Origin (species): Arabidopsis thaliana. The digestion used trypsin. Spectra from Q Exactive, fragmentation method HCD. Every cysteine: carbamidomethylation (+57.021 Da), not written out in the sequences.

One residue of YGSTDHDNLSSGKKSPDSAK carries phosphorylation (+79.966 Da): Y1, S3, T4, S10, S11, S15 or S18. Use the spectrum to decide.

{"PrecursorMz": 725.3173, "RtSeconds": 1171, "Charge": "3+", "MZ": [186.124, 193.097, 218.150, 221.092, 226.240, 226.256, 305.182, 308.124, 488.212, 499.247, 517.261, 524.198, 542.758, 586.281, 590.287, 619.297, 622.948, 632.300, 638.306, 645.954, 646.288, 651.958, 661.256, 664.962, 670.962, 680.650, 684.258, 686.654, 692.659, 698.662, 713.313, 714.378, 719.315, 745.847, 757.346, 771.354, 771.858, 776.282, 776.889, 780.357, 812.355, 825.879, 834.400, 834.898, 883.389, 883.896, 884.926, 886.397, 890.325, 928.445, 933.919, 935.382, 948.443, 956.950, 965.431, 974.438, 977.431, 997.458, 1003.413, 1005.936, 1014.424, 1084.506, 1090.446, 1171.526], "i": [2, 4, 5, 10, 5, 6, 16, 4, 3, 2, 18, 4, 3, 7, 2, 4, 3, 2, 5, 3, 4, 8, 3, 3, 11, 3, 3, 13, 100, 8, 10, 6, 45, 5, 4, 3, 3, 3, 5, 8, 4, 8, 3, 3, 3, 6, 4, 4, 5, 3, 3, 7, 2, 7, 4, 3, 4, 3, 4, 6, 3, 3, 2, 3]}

When tested against y3 at 305.182, y5 at 517.261 and b17 2+ at 935.382, the placement at S15 holds and the placement at S18 does not. Compatible with y6 at 684.258, b14 2+ at 745.847 and y7 at 812.355: S15. Not compatible: S11. Ion(s) y6 at 684.258, b14 2+ at 745.847 and y7 at 812.355: match for S15, no match for S10. The modified site is S15, giving YGSTDHDNLSSGKKS(ph)PDSAK.

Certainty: confident
Assignments: [(692.66, "precursor-H3PO4 3+"), (719.32, "precursor-H2O 3+"), (517.26, "y5"), (305.18, "y3"), (670.96, "y19 3+"), (221.09, "b2"), (651.96, "y18 3+"), (780.36, "b15-H3PO4 2+"), (825.88, "y15 2+"), (956.95, "y19-H3PO4 2+"), (586.28, "y11 2+"), (935.38, "b17 2+"), (883.90, "y16 2+ M+1"), (1005.94, "y19 2+"), (714.38, "y7-H3PO4"), (745.85, "b14 2+"), (218.15, "y2"), (776.89, "y15-H3PO4 2+"), (890.33, "b8"), (965.43, "b19-H3PO4 2+"), (308.12, "b3"), (1003.41, "b9"), (757.35, "y14 2+"), (886.40, "b17-H3PO4 2+"), (812.36, "y7"), (884.93, "y17-H3PO4 2+"), (193.10, "a2"), (977.43, "y18 2+"), (524.20, "b5"), (622.95, "y17 3+"), (928.45, "y18-H3PO4 2+"), (684.26, "y6"), (661.26, "b6"), (776.28, "b7"), (542.76, "y10 2+"), (883.39, "y16 2+"), (834.90, "y16-H3PO4 2+ M+1"), (1014.42, "b19 2+"), (933.92, "y17 2+"), (1171.53, "y11"), (997.46, "y9"), (834.40, "y16-H3PO4 2+"), (1084.51, "y10"), (186.12, "internal GK"), (1090.45, "b10"), (499.25, "y9 2+")]